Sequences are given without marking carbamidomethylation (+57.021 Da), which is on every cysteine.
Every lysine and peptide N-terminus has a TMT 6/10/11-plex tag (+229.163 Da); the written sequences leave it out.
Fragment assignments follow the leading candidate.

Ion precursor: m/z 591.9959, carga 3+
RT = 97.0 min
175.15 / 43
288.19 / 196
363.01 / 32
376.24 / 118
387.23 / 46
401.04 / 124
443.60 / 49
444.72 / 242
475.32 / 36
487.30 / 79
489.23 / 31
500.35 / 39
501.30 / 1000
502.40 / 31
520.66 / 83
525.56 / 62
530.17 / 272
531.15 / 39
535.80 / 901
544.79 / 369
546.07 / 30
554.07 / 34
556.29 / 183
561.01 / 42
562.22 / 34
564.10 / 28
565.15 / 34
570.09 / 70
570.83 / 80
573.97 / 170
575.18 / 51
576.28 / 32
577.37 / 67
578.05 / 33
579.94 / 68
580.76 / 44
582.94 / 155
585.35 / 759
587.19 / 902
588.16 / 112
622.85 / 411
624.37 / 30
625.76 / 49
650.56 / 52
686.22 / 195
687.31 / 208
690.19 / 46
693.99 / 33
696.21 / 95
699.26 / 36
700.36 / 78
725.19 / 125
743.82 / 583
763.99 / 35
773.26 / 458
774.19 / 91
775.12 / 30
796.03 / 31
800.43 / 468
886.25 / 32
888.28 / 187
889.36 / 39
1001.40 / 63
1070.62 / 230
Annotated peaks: 288.19 -> y2; 387.23 -> y7++; 401.04 -> y3; 443.60 -> y8++; 444.72 -> b5++; 501.30 -> b6++; 530.17 -> y4; 531.15 -> y4 isotope; 535.80 -> b7-H2O++; 544.79 -> b7++; 585.35 -> b8-H2O++; 587.19 -> y5; 588.16 -> y5 isotope; 622.85 -> b9++; 686.22 -> y6; 687.31 -> b10++; 725.19 -> b4; 743.82 -> b11++; 773.26 -> y7; 774.19 -> y7 isotope; 800.43 -> b12++; 888.28 -> b5; 889.36 -> b5 isotope; 1001.40 -> b6
Top hit: YGFQYISVGELLR (confident, 99%)
PTMs: only the fixed ones; Mass error: -0.3 ppm; Intensity explained: 76%; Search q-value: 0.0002; Source protein: Adenylate kinase isoenzyme 5 (Ak5, Q920P5); Position in protein: 156-168; Observed mass: 1772.966 Da; Stretches of unproven order: Y1-Q4

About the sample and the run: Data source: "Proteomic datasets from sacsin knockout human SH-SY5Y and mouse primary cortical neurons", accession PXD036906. Taxonomy: Mus musculus. The protein sample was treated with trypsin for digestion. Fragmented using CID. Fragments were measured at unit resolution, so match them within 0.5 m/z.